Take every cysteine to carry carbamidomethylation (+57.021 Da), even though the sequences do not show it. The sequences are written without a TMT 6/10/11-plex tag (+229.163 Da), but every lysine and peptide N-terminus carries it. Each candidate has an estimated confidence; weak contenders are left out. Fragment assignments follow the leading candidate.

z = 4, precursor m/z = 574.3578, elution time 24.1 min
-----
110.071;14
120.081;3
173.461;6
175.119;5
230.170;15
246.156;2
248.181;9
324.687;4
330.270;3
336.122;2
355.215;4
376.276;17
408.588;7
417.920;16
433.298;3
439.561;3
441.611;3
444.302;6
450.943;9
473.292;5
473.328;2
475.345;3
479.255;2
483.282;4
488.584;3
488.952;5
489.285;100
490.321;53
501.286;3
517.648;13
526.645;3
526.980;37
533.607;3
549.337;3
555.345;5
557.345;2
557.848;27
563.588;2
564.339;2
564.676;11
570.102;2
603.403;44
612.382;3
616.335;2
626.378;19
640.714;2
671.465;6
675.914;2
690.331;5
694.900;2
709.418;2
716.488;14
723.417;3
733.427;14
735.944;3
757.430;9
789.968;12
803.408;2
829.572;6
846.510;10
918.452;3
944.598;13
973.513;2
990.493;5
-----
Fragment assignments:
imm. H: 110.071
intact tag: 230.170
y1: 376.276
b7(3+): 417.920
b2: 444.302
b8(3+): 450.943
y2-NH3: 473.292
b9(3+): 489.285
y2: 490.321
b10(3+): 526.980
b6-NH3(2+): 549.337
b6(2+): 557.848
b11(3+): 564.676
p-NH3(4+): 570.102
y3: 603.403
b7(2+): 626.378
b8(2+): 675.914
int(DKHV): 709.418
y4: 716.488
b9(2+): 733.427
b5: 757.430
b10(2+): 789.968
y5: 829.572
b11(2+): 846.510
y6: 944.598
Top hit: TIPTDKHVDLLINK [confident, 99%]
PTMs: only the fixed ones; Chemical formula: C96[13C]12H183N22[15N]3O28; Theoretical neutral mass: 2293.3978 Da; Mass error: +1.9 ppm; Matched intensity: 76%; Backbone bonds with an ion: 10 of 13; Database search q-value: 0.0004; Source protein: Sterol carrier protein 2 (SCP2, P22307); Location: 137-150; Protein's organism: Homo sapiens

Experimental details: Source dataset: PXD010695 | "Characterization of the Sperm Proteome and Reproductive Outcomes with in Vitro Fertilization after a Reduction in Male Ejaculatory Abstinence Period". Material from Homo sapiens was analysed. Sample details: material: sperm from semen; clinical group: normal. The enzyme used for digestion was trypsin. The mass spectrometer used was Orbitrap Fusion, with HCD as the fragmentation method.